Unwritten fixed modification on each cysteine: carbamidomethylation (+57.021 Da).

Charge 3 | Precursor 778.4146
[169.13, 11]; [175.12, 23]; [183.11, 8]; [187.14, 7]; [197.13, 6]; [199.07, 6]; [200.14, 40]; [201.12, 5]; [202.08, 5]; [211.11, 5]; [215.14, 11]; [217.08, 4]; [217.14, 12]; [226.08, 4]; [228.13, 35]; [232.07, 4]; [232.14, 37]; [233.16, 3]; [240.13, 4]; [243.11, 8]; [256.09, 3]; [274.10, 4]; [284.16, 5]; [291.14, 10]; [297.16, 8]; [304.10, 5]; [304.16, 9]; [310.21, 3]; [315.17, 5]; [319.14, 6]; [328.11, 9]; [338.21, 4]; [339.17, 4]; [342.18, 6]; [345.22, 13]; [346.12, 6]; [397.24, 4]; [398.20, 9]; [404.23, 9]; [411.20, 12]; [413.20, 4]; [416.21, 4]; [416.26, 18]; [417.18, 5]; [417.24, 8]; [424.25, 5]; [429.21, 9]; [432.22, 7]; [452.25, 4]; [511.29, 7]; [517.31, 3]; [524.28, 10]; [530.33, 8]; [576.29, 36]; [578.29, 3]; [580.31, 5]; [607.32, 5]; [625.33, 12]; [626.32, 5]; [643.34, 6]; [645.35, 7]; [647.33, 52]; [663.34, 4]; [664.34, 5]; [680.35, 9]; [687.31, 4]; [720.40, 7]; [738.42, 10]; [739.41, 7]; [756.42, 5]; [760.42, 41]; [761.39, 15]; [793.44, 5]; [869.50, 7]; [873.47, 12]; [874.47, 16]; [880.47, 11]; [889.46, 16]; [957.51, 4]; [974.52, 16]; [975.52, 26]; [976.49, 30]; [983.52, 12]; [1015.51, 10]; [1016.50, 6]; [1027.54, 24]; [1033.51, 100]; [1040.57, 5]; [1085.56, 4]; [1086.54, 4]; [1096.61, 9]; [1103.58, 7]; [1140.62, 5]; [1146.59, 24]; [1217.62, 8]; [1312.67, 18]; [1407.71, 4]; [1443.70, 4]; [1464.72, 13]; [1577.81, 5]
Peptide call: NINSITIIGGGFLGSELACALGR
Certainty: high, 99%
Modified residues: only the fixed ones
Elemental formula: C101H169N29O32S
Calculated monoisotopic mass: 2332.2209 Da
Precursor mass error: +0.5 ppm
Intensity explained: 60%
Backbone bonds with an ion: 19 of 22
From protein: Apoptosis-inducing factor 1, mitochondrial (aifm1, A0A8C4I295)
Residues: 459-481
Species: Dicentrarchus labrax
Neutral mass: 2332.222 Da
Assignments:
- 175.12: y1
- 183.11: internal-SI-H2O
- 187.14: internal-IT-CO
- 197.13: internal-IT-H2O
- 199.07: internal-SE-H2O
- 200.14: a2
- 201.12: internal-SI
- 202.08: internal-NS
- 211.11: b2-NH3
- 215.14: internal-IT
- 217.08: internal-SE
- 228.13: b2
- 232.07: internal-AC
- 232.14: y2
- 256.09: internal-GSE-H2O
- 274.10: internal-GSE
- 297.16: internal-INS-H2O
- 315.17: internal-INS
- 319.14: internal-GGGF
- 342.18: b3
- 345.22: y3
- 411.20: b4-H2O
- 416.21: internal-NSIT
- 416.26: y4
- 429.21: b4
- 524.28: b5-H2O
- 576.29: y5
- 625.33: b6-H2O
- 643.34: b6
- 647.33: y6
- 738.42: b7-H2O
- 756.42: b7
- 760.42: y7
- 869.50: b8
- 889.46: y8
- 976.49: y9
- 1015.51: y10-H2O
- 1033.51: y10
- 1040.57: b11
- 1146.59: y11
- 1407.71: y14
- 1464.72: y15
- 1577.81: y16

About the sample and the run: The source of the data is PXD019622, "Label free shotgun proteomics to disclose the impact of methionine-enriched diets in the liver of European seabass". The origin of the sample is Dicentrarchus labrax. Liver protein extracted in urea/thiourea/CHAPS, 2-D cleanup, SP3 preparation, Trypsin/LysC digestion; nanoLC on 50 cm C18 EASY-Spray column coupled to Q Exactive, positive DDA top-10 HCD; TOP3 precursor-intensity label-free quantification. Sample details: material: liver; time: 85 days of feeding. The protein sample was treated with trypsin for digestion. Spectra were acquired on Q Exactive.